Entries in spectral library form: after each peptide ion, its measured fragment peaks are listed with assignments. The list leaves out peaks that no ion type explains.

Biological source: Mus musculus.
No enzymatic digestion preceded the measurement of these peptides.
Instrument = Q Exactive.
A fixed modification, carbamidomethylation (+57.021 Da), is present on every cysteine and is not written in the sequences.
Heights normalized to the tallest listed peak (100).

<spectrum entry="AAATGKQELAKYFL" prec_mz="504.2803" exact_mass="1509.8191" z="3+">
<mz>120.0807 115.0867 136.0753 143.0813 1368.7437 1297.7162 641.3635 279.1696 186.1229 283.1429 570.3284 1196.6533 102.0551 132.1015 1350.7388 311.1376 173.0915 720.3925 200.1387 145.0971 757.3787 214.1181 754.4348 610.3268 442.2310</mz>
<i>100 83 75 70 51 32 28 24 22 20 19 18 18 16 15 14 12 11 11 10 9 9 9 8 8</i>
<ion>"imm. F" "a2" "imm. Y" "b2" "y12" "y11" "y5" "y2" "a3" "int(YF-28)" "y4" "y10" "imm. E" "y1" "y12-18" "int(YF)" "int(AT)" "y13^2+" "int(AK)" "int(AT-28)" "b8" "b3" "y6" "b7-18" "y3"</ion>
</spectrum>
How sure: 0.99

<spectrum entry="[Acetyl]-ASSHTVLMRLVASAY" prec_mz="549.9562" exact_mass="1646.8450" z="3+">
<mz>1377.7177 182.0815 1308.7092 136.0759 1395.7368 1138.6052 1237.6698 1025.5210 1448.7656 110.0718 1209.6759 1290.6969 526.2256 253.1181 425.1775 1110.6108 1466.7820 738.3777 1219.6636 607.2842 1430.7480 1120.5940 407.1660 625.2896 397.1825 1007.5124 508.2154 270.1086</mz>
<i>100 91 65 63 60 55 53 38 33 19 15 12 12 11 11 10 10 7 7 7 7 6 6 6 5 5 5 3</i>
<ion>"b13-18" "y1" "b12" "imm. Y" "b13" "b10" "b11" "b9" "b14-18" "imm. H" "a11" "b12-18" "b5" "y2" "b4" "a10" "b14" "b7" "b11-18" "b6-18" "y13-17" "b10-18" "b4-18" "b6" "a4" "b9-18" "b5-18" "b3-18"</ion>
</spectrum>
How sure: 0.99

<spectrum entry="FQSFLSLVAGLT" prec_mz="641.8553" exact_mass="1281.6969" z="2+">
<mz>120.0804 922.4854 276.1331 823.4335 120.0655 143.1173 171.1120 272.1594 102.0551 343.1956 242.1488 805.4290 692.3364 363.1640 233.1472 228.1326 348.1901 215.1386 345.1544 201.1221 1050.5488 1032.5305 806.4141 235.1063 904.4815 361.2053 442.2609 341.2165 623.3099 330.1791 710.3439</mz>
<i>100 56 53 41 38 34 34 34 33 31 28 22 21 20 19 19 18 17 15 15 15 12 11 11 10 10 10 10 9 9 8</i>
<ion>"imm. F" "b8" "b2" "b7" "y1" "int(VA-28)" "int(VA)" "y3-18" "y1-18" "y4-18" "int(AGL)" "b7-18" "b6-18" "b3" "y2" "int(VAG)" "int(SFL)" "y2-18" "b3-18" "int(LS)" "b10" "b10-18" "b7-17" "int(SF)" "b8-18" "y4" "y5-18" "int(LVAG)" "b5" "int(SFL-18)" "b6"</ion>
</spectrum>
How sure: 0.99

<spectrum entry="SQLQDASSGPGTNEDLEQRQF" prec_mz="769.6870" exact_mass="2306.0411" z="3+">
<mz>216.0972 707.3442 935.4559 578.3024 1433.6575 820.4300 1064.4928 1178.5422 450.2449 120.0807 1490.6930 329.1805 1473.6450 643.3007 244.0914 242.1492 357.1755 708.8213 166.0860 155.0806 1577.7137 690.3210 101.0694 276.1341 102.0551 614.2359 856.3701 572.2642 277.1165 199.0707 1046.4753 626.2800 874.3900 918.4288 1161.4980 294.1422 457.2390 561.2732 625.2910 803.4118 187.0706</mz>
<i>100 55 55 52 46 44 32 30 29 29 25 22 19 13 13 12 12 12 11 11 11 10 10 10 10 10 10 9 9 9 8 8 8 8 8 7 7 7 7 7 6</i>
<ion>"b2" "y5" "y7" "y4" "y12" "y6" "y8" "y9" "y3" "imm. F" "y13" "b3" "y13-17" "b6" "int(QD)" "int(QL)" "int(LQD)" "y12-17^2+" "y1" "int(GP)" "y14" "y5-17" "imm. Q" "y2-18" "imm. E" "int(PGTNED)" "b9-18" "b5" "y2-17" "b2-17" "y19^2+" "b6-17" "b9" "y7-17" "y9-17" "y2" "b4" "y4-17" "b6-18" "y6-17" "int(DA)"</ion>
</spectrum>
How sure: 0.99

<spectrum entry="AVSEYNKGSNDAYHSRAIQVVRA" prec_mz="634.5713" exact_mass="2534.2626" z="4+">
<mz>2365.1646 1743.8904 143.1181 2149.0757 1871.9772 2348.1426 1986.0085 1370.7698 2278.1309 171.1129 1136.6675 2260.1206 1686.8691 1299.7341 136.0758 2347.1396 2132.0630 217.0820 1599.8259 1726.8571 500.3083 743.3942 189.0873 110.0716 102.0555</mz>
<i>100 32 22 18 12 12 11 9 8 8 5 5 5 5 4 3 3 2 2 2 2 2 1 1 1</i>
<ion>"y21" "y16" "a2" "y19" "y17" "y21-17" "y18" "y12" "y20" "b2" "y10" "y20-18" "y15" "y11" "imm. Y" "y21-18" "y19-17" "int(SE)" "y14" "y16-17" "y9^2+" "y13^2+" "int(SE-28)" "imm. H" "imm. E"</ion>
</spectrum>
How sure: 0.99